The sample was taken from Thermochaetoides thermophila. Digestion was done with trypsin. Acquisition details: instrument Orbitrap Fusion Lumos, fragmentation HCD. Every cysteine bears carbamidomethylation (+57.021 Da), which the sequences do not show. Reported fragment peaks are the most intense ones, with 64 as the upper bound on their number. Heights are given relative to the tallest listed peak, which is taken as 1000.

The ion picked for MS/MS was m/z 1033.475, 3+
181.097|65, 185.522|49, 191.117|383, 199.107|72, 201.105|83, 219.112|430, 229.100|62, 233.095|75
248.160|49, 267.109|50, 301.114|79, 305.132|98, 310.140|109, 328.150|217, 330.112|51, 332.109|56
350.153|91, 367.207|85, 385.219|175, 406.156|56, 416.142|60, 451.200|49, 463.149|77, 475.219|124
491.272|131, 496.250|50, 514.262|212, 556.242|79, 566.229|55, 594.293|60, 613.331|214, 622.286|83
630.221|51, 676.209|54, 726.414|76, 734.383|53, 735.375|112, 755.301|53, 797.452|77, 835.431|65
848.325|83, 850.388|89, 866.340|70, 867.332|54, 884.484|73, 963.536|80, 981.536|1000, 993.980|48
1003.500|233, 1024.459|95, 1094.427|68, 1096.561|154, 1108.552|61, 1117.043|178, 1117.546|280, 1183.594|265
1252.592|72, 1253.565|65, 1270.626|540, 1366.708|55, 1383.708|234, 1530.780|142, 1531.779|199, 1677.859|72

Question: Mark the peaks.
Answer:
PT-H2O internal 181.097
a_2+ 191.117
PT internal 199.107
b_2-H2O+ 201.105
b_2+ 219.112
PM internal 229.100
MT internal 233.095
y_2+ 248.160
EH internal 267.109
DGQ internal 301.114
PTE-H2O internal 310.140
PTE internal 328.150
TDD internal 332.109
b_3+ 350.153
y_3-H2O+ 367.207
y_3+ 385.219
DDGQ internal 416.142
b_4+ 451.200
MTDD internal 463.149
PTEF internal 475.219
y_9++ 491.272
y_4-H2O+ 496.250
y_4+ 514.262
PMPTE internal 556.242
b_5+ 566.229
y_5+ 613.331
PTEFF internal 622.286
y_6+ 726.414
PTEFFL internal 735.375
y_7+ 797.452
b_8-H2O+ 848.325
b_8+ 866.340
y_8+ 884.484
y_9+ 981.536
b_10+ 1094.427
y_10+ 1096.561
y_20++ 1117.043
y_20++ isotope 1117.546
y_11+ 1183.594
y_12+ 1270.626
y_13+ 1383.708
y_14+ 1530.780
y_14+ isotope 1531.779
y_15+ 1677.859

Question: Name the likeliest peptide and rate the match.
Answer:
  AFMTDDGQPMPTEFFLSSDPSAIVEHTK [confident]

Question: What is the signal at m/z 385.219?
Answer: m/z 385.219 is y_3+: the last 3 residues (HTK), charge 1+.

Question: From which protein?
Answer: glutamine--fructose-6-phosphate transaminase (isomerizing) (CTHT_0003740, G0RZP9, Chaetomium thermophilum), residues 314 to 341.

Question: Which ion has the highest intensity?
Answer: m/z 981.536 corresponds to y_9+, i.e. the last 9 residues (PSAIVEHTK), charge 1+.